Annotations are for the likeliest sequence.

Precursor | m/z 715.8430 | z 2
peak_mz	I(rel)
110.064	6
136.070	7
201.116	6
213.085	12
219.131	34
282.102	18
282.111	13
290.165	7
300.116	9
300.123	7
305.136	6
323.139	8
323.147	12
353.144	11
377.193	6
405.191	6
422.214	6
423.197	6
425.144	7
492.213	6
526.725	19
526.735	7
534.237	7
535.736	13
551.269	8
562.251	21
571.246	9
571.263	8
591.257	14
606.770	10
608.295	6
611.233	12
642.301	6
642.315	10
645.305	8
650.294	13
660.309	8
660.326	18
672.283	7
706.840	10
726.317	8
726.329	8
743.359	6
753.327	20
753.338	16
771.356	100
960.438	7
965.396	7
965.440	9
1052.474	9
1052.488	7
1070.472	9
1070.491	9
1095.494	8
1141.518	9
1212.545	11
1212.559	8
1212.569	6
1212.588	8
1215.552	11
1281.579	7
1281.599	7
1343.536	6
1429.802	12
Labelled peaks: 219.131: y2; 290.165: y3; 660.326: y7; 323.147: b3; 422.214: b4; 551.269: b5; 608.295: b6; 771.356: b7; 492.213: b9++; 1070.472: b10; 535.736: b10++; 1141.518: b11; 571.246: b11++; 1212.545: b12; 606.770: b12++; 650.294: b13++; 201.116: y2-H2O; 642.315: y7-H2O; 305.136: b3-H2O; 405.191: b4-NH3; 534.237: b5-NH3; 591.257: b6-NH3; 753.327: b7-H2O; 965.396: b9-H2O; 1052.474: b10-H2O; 526.725: b10-H2O++; 562.251: b11-H2O++; 1281.579: b13-H2O; 743.359: a7; 706.840: p-H2O++; 213.085: internal-PD; 282.111: internal-PDS-H2O; 300.123: internal-PDS; 423.197: internal-GHVE
Possible identities:
* QGHVEGYPDSAASL, high, 99%
Modifications: none; Formula: C61H91N17O23; Mass error: +16.8 ppm; Intensity explained: 64%; Protein match: Disintegrin and metalloproteinase domain-containing protein 8 (ADAM8, P78325); Protein positions: 108-121; Neutral mass: 1429.671 Da

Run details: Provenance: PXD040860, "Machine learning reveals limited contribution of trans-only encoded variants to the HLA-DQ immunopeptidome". The sample is from Homo sapiens. Conditions of this sample: run type: fraction series; strain: IHW09061; material: HLA-homozygous B lymphoblastoid cells; medium: RPMI with 15% fetal bovine serum and sodium pyruvate; extract: HLA-DQ-bound peptides (SPVL3 antibody affinity eluate); fraction: RP-HPLC fraction 19. Digestion enzyme: none used. Data acquired on TripleTOF 5600.